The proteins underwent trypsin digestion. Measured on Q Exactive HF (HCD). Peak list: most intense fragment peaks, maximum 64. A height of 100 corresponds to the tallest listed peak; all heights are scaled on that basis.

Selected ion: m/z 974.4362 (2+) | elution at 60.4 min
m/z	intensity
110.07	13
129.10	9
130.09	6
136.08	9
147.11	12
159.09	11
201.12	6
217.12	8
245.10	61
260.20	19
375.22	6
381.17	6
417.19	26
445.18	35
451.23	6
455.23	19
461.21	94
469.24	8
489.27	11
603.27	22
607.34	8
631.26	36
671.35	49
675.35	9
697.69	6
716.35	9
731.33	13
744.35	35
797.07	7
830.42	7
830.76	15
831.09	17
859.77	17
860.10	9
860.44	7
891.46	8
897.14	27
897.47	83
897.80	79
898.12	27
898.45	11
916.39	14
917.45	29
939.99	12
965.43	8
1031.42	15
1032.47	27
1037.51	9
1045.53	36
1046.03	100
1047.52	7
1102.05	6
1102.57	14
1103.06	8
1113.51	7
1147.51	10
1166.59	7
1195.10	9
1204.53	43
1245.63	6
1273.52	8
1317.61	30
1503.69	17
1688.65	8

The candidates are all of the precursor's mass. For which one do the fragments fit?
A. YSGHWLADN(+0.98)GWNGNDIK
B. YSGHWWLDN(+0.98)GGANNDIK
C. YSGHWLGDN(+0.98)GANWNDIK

Result: C, YSGHWLGDN(+0.98)GANWNDIK. b and y ions matched to peaks: 11 for A, 9 for B and 19 for C.

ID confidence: 99%
Ion assignments: 110.07: H immonium | 129.10: y1-18 | 130.09: y1-17 | 136.08: Y immonium | 147.11: y1 | 159.09: W immonium | 260.20: y2 | 375.22: y3 | 381.17: internal GHW | 417.19: a4 | 445.18: b4 | 489.27: y4 | 603.27: a5 | 631.26: b5 | 675.35: y5 | 716.35: a6 | 744.35: b6 | 860.44: y7 | 916.39: b8 | 917.45: y8 | 965.43: prec-18^2 | 1031.42: b9 | 1032.47: y9 | 1147.51: y10 | 1204.53: y11 | 1273.52: b12 | 1317.61: y12 | 1503.69: y13 | 1688.65: b15